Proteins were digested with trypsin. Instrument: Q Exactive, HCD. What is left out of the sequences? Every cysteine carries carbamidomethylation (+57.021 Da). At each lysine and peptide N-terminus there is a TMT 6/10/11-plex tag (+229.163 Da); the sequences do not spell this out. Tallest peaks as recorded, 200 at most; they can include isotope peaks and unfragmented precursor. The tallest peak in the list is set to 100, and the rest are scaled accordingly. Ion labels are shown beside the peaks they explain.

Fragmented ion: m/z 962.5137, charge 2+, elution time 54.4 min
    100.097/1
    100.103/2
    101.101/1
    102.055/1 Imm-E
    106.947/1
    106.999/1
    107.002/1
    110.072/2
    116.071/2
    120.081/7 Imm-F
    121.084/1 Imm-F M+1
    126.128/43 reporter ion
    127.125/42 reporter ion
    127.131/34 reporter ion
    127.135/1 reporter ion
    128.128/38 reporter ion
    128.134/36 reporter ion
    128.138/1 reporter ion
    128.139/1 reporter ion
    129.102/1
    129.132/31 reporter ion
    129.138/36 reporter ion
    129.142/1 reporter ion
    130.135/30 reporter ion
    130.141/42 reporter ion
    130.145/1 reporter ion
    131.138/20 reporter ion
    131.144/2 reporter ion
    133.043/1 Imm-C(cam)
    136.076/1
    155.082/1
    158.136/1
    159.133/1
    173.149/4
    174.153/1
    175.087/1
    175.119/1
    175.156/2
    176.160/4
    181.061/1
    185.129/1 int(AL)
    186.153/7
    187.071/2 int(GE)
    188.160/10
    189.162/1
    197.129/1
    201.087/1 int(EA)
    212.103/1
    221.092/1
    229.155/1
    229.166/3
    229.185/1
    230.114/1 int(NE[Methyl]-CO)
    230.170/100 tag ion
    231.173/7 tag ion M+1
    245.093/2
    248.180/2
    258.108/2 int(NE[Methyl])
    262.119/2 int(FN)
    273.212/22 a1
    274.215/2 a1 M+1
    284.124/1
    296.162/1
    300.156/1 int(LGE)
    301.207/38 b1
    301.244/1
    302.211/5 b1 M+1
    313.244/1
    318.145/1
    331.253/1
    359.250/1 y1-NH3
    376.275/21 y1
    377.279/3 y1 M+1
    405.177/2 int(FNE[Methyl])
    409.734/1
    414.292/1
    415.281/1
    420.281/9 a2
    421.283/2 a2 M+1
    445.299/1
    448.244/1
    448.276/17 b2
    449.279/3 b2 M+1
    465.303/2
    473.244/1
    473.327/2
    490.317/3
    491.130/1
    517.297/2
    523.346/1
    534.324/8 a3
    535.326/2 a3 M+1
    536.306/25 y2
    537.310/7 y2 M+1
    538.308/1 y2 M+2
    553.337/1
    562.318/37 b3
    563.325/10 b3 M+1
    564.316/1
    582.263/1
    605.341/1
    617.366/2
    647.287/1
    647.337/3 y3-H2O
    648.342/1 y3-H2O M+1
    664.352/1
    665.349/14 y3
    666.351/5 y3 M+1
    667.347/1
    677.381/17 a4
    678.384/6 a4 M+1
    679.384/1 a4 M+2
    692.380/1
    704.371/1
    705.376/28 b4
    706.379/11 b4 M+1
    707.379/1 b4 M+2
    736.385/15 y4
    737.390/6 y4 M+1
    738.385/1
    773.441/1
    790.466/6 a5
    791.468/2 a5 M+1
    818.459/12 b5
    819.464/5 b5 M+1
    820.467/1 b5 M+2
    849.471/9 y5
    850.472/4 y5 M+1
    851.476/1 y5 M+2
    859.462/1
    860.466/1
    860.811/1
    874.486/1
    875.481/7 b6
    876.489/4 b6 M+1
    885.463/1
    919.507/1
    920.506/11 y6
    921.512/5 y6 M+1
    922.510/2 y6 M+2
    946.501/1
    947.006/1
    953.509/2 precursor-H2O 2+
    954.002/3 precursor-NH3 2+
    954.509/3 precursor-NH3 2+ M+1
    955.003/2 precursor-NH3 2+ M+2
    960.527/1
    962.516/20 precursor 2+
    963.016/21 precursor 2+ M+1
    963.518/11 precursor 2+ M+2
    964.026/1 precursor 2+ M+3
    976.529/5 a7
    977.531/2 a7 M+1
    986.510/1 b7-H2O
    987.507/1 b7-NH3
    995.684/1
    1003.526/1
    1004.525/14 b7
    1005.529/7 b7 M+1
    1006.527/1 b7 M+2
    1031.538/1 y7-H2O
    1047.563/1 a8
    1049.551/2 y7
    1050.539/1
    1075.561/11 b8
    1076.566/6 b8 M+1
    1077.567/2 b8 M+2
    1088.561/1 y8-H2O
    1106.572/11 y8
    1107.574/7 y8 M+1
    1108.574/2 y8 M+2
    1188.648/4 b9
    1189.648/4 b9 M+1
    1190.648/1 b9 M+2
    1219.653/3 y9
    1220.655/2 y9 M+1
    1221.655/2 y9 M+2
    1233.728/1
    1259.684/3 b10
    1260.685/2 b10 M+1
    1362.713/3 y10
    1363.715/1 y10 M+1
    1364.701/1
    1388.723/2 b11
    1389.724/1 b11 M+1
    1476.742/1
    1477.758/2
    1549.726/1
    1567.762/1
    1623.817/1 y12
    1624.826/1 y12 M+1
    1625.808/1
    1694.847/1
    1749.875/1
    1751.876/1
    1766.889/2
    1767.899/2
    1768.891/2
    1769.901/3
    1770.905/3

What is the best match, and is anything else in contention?
AFNE[Methyl]LGEALAECK (90%)

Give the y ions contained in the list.
y1, y2, y3, y4, y5, y6, y7, y8, y9, y10 and y12.

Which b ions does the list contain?
b1, b2, b3, b4, b5, b6, b7, b8, b9, b10 and b11.